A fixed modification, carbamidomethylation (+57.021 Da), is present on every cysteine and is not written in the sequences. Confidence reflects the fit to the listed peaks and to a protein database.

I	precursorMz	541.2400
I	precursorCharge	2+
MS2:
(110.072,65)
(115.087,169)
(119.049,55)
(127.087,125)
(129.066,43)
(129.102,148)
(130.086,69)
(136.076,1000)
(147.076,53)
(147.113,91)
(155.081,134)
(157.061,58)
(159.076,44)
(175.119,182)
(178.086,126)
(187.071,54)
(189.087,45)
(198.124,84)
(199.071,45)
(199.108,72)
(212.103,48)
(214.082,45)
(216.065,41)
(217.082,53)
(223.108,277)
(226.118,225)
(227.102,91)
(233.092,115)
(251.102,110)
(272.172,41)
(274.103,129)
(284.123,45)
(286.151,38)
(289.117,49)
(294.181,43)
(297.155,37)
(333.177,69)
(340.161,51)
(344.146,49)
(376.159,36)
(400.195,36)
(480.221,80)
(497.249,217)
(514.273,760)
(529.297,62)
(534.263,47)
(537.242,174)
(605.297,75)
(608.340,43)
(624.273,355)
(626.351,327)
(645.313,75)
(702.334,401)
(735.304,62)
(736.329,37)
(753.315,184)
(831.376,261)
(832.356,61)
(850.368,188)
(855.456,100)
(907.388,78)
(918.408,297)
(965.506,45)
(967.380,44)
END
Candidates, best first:
  YSEGMPNQR (very high, 99%)
Calculated monoisotopic mass: 1080.4658 Da
Matched intensity: 51%
Bonds covered: 6 of 8
Neutral mass: 1080.465 Da
Residues whose order the peaks leave open: P6-Q8
Ion assignments:
  175.119 y(1) +R
  514.273 y(4) +PNQ
  645.313 y(5) +M
  702.334 y(6) +G
  831.376 y(7) +E
  918.408 y(8) +S
  251.102 b(2) +YS
  286.151 y(2)-NH3
  400.195 y(3)-NH3
  497.249 y(4)-NH3
  233.092 b(2)-H2O
  223.108 a(2)
  159.076 internal EG-CO
  187.071 internal EG
  189.087 internal SE-CO
  199.071 internal SE-H2O
  212.103 internal PN
  217.082 internal SE
  274.103 internal SEG
  340.161 internal PNQ
  136.076 imm. Y

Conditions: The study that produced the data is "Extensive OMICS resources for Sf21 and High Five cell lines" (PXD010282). Species listed for the study: Spodoptera frugiperda and Trichoplusia ni. Recorded for this sample: strain: Sf21; material: cells; extract: tryptic peptides, high pH reversed-phase prefractionated; method: MaxQuant Andromeda peak list, HCD FTMS. The digesting enzyme was trypsin. The software merged each recognised isotope cluster into one peak at charge 1.